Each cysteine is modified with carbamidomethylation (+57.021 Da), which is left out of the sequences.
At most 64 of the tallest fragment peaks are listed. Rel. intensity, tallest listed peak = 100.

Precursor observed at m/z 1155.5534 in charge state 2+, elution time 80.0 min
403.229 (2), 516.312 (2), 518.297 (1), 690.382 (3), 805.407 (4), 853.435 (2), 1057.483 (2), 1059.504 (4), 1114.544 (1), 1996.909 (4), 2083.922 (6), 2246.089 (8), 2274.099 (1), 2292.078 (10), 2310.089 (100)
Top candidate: LLSGFTADTSM(ox)LGM(ox)YSSLVER (confidence 90%)
Mods: oxidation on M11 and oxidation on M14 | Elemental formula: C99H160N24O35S2 | Theoretical neutral mass: 2309.0919 Da | Share of listed intensity explained: 84% | Protein match: LOW QUALITY PROTEIN: alpha-2-macroglobulin-like (LOC113115112, A0A6P6QY62) | Protein positions: 1361-1381 | Neutral mass: 2309.092 Da | Order not shown by the fragments: G4-F5, T6-A7, T9-L12, G13-M14, Y15-S17, V19-R21
What each peak is: y_3 = 403.229; y_4 = 516.312; b_5 = 518.297; b_7 = 690.382; b_8 = 805.407; y_7 = 853.435; y_9 = 1057.483; y_18 = 1996.909; y_19 = 2083.922; prec = 2310.089

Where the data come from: Proteins were cut into peptides with trypsin. Acquired on timsTOF Pro.